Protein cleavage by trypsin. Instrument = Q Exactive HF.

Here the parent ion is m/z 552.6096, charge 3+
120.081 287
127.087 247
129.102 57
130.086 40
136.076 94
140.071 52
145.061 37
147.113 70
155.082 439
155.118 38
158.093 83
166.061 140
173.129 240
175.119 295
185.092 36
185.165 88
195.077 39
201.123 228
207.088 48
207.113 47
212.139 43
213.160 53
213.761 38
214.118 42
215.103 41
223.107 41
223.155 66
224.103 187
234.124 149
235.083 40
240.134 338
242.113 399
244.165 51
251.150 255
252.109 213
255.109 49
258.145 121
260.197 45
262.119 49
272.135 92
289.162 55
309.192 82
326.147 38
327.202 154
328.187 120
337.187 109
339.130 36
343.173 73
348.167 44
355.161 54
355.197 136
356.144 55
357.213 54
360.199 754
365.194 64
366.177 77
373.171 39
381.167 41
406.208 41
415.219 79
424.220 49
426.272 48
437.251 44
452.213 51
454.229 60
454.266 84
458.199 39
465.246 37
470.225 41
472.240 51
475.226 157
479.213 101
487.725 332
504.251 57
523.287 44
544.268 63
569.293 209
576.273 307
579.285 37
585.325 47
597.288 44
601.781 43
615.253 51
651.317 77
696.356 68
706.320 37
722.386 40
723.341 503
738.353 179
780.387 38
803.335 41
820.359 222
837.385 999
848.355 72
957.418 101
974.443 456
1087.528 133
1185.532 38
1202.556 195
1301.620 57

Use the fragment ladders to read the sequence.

The precursor's neutral mass is 1654.807 Da, given m/z 552.6096 and charge 3+.

The y series is read from the C-terminus and starts from water plus a proton (19.018):
y1 175.119: +156.101 = R
y2 289.162: +114.043 = N
y3 360.199: +71.037 = A
y4 475.226: +115.027 = D
y5 576.273: +101.047 = T
y6 723.341: +147.068 = F
y7 837.385: +114.044 = N
y8 974.443: +137.058 = H
y9 1087.528: +113.085 = L/I
y10 1202.556: +115.028 = D
y11 1301.620: +99.064 = V
Whole peptide (MH+) minus the last y ion: 354.19 = an unresolved gap

b series (read from the N-terminus; start 1.007, a proton):
b2 155.082: +154.075 = a gap (could be G + P, in either order)
b3 242.113: +87.031 = S
b4 355.197: +113.084 = L/I
b5 454.266: +99.069 = V
b6 569.293: +115.027 = D

Partial sequence: (154.075 Da)SLVDLHNFTDANR. Each L may be isoleucine.

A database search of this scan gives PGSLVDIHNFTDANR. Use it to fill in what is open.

PG accounts for the 154.075 gap (calc. 154.074).
Calculated mass 1654.806 Da; observed 1654.807 Da.

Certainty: very strong
Peak assignments:
| m/z | ion |
|---|---|
| 837.385 | y7 |
| 360.199 | y3 |
| 723.341 | y6 |
| 974.443 | y8 |
| 155.082 | b2 |
| 242.113 | b3 |
| 240.134 | internal GSL-H2O |
| 487.725 | y8 2+ |
| 576.273 | y5 |
| 175.119 | y1 |
| 120.081 | imm F |
| 251.150 | internal IH |
| 127.087 | a2 |
| 173.129 | internal SL-CO |
| 201.123 | internal SL |
| 820.359 | y7-NH3 |
| 252.109 | internal HN |
| 569.293 | b6 |
| 1202.556 | y10 |
| 224.103 | b3-H2O |
| 475.226 | y4 |
| 327.202 | a4 |
| 234.124 | internal NF-CO |
| 355.197 | b4 |
| 1087.528 | y9 |
| 258.145 | internal GSL |
| 328.187 | internal LVD |
| 337.187 | b4-H2O |
| 957.418 | y8-NH3 |
| 479.213 | y8-NH3 2+ |
| 272.135 | y2-NH3 |
| 185.165 | internal LV-CO |
| 454.266 | b5 |
| 158.093 | y1-NH3 |
| 415.219 | internal SLVD |
| 651.317 | y11 2+ |
| 366.177 | internal DIH |
| 343.173 | y3-NH3 |
| 223.155 | internal IH-CO |
| 365.194 | internal IHN |
| 544.268 | y9 2+ |
| 1301.620 | y11 |
| 289.162 | y2 |
| 357.213 | internal GSLV |
| 213.160 | internal LV |
| 472.240 | y12 3+ |
| 262.119 | internal NF |
| 426.272 | a5 |
| 601.781 | y10 2+ |
| 214.118 | a3 |
| 215.103 | internal VD |
| 458.199 | y4-NH3 |
| 1185.532 | y10-NH3 |
| 145.061 | internal GS |
| 706.320 | y6-NH3 |
| 465.246 | internal VDIH |